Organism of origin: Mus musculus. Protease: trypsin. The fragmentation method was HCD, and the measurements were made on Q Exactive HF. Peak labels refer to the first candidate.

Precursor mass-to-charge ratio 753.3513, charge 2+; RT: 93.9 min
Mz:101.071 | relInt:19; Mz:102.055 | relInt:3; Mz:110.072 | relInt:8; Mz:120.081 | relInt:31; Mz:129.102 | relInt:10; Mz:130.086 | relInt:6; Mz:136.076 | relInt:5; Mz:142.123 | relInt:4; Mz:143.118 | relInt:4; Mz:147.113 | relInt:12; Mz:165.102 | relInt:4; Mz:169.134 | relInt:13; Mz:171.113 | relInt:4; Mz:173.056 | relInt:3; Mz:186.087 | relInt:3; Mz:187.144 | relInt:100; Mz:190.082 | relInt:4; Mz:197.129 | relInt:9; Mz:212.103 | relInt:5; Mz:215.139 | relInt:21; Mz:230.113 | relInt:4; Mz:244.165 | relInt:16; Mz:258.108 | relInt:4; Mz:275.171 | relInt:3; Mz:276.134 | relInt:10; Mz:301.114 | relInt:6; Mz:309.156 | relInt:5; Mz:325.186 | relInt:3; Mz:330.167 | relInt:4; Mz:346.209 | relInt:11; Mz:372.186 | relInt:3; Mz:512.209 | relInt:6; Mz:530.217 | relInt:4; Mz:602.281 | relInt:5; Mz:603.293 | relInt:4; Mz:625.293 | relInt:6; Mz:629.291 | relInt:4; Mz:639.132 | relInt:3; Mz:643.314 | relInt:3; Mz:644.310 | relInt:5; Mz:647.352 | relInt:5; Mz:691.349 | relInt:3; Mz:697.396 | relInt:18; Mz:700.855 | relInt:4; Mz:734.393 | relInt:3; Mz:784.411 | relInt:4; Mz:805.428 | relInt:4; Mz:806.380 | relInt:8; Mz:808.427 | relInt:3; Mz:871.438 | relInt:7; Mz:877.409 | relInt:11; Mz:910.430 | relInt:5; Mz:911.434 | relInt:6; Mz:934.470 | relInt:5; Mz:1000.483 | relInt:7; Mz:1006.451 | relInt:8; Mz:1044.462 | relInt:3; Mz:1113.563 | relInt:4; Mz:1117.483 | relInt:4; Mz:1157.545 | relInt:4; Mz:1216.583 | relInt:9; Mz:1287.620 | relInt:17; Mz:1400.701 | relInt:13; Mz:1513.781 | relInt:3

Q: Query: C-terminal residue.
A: It is lysine (K).

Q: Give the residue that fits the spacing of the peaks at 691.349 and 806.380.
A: The gap amounts to 115.031; the matching residue is aspartate (D) at residue mass 115.027.

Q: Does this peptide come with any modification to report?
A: Yes, the following: cyclisation to pyroglutamate on the N-terminus.

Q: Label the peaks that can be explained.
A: 147.113 [y1+], 275.171 [y2+], 346.209 [y3+], 691.349 [y6+], 806.380 [y7+], 877.409 [y8+], 1006.451 [y9+], 629.291 [b5+], 129.102 [y1-H2O+], 130.086 [y1-NH3+], 1117.483 [y10-NH3+], 197.129 [a2+], 101.071 [immonium Q], 102.055 [immonium E], 120.081 [immonium F]

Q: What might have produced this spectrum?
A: (pyro)-QIFQEADDMVAQK, 0.99

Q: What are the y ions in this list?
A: y1, y2, y3, y6, y7, y8 and y9.

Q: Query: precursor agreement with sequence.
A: Calculation gives m/z 753.3507, hence an error of +0.8 ppm.

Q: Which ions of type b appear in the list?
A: b5.

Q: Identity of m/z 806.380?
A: mz=806.380; ion=y7+; description=the last 7 residues (DDMVAQK), charge 1+